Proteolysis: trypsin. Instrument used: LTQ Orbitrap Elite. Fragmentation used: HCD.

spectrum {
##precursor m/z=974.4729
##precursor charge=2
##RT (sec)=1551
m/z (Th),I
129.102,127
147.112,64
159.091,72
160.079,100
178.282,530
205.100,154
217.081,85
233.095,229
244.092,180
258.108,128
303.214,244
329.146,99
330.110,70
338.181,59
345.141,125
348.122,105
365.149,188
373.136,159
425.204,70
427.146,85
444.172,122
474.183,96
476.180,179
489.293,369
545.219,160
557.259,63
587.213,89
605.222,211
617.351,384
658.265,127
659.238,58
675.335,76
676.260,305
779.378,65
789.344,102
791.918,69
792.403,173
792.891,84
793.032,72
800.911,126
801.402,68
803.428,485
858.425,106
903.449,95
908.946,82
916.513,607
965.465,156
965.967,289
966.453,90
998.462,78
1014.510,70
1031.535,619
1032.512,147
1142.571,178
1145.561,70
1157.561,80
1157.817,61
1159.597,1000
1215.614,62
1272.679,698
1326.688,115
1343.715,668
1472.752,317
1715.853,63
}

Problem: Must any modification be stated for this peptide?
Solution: No modifications to list.

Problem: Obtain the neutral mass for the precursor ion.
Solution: 1946.931 Da, which is the difference m/z − 1.00728 multiplied by 2.

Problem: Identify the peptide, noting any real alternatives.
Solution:
- MTDQEAIQDLWQWRK (confidence 99%)

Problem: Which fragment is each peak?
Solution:
147.112 y1
303.214 y2
489.293 y3
617.351 y4
803.428 y5
916.513 y6
1031.535 y7
1159.597 y8
1272.679 y9
1343.715 y10
1472.752 y11
800.911 y12++
1715.853 y13
858.425 y13++
908.946 y14++
233.095 b2
348.122 b3
476.180 b4
605.222 b5
676.260 b6
789.344 b7
129.102 y1-H2O
1014.510 y7-NH3
1142.571 y8-NH3
1326.688 y10-NH3
792.403 y12-NH3++
330.110 b3-H2O
587.213 b5-H2O
659.238 b6-NH3
205.100 a2
965.465 parent-H2O++
965.967 parent-NH3++
217.081 TD internal
244.092 DQ internal
258.108 QE internal
329.146 QEA internal
345.141 TDQ internal
373.136 DQE internal
444.172 DQEA internal
474.183 TDQE internal
159.091 W immonium

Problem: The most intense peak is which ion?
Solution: The m/z 1159.597 peak is y8, meaning the last 8 residues (QDLWQWRK), charge 1+.